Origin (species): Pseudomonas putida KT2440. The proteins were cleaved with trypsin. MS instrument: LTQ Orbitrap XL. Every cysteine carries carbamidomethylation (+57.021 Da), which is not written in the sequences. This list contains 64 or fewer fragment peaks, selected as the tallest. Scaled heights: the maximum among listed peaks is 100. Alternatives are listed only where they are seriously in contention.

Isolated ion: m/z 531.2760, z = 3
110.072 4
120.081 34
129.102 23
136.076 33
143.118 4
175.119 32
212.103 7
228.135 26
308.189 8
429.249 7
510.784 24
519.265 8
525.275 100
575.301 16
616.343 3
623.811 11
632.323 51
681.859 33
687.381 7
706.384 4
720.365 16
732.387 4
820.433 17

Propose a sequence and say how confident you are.
QTVNEYLEGLNRR (very high, 99%)

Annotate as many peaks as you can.
y_1 (175.119) | y_5++ (308.189) | y_7++ (429.249) | y_8++ (510.784) | y_9++ (575.301) | y_10++ (632.323) | y_11++ (681.859) | y_12++ (732.387) | y_10-NH3++ (623.811) | b_2-H2O (212.103) | parent-H2O+++ (525.275) | internal LN (228.135) | imm Y (136.076)

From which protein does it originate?
C4-dicarboxylate transport sensor protein DctB (PP_1067, Q88NY6), residues 101 to 113.

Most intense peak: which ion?
At m/z 525.275: parent-H2O+++, corresponding to the whole peptide after loss of water.